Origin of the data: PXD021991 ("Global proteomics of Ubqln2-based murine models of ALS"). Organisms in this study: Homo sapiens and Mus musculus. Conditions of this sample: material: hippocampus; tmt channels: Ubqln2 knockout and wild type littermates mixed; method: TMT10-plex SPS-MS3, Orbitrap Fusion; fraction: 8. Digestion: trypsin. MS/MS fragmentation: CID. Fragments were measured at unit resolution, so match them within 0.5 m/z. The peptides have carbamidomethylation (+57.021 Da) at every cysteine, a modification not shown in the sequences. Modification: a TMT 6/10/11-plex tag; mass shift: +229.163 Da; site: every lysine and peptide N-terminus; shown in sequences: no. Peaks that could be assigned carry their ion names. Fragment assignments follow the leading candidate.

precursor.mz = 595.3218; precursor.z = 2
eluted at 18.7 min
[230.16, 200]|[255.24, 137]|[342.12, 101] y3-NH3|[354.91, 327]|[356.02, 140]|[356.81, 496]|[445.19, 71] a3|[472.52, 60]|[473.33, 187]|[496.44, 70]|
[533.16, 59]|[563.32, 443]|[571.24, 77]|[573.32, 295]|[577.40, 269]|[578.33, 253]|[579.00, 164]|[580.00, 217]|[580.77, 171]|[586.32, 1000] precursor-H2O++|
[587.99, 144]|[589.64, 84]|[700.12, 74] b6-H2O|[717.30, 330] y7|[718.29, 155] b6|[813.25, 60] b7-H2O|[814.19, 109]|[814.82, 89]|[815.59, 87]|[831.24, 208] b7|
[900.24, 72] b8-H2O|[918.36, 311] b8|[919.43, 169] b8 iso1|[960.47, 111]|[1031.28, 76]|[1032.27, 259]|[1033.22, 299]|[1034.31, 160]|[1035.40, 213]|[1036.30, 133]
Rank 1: GGEGTSLSPR
Probability: 90%
Modifications: only the fixed ones
Formula: C46[13C]4H85N14[15N]O18
Theoretical neutral mass: 1188.6302 Da
Intensity explained: 32%
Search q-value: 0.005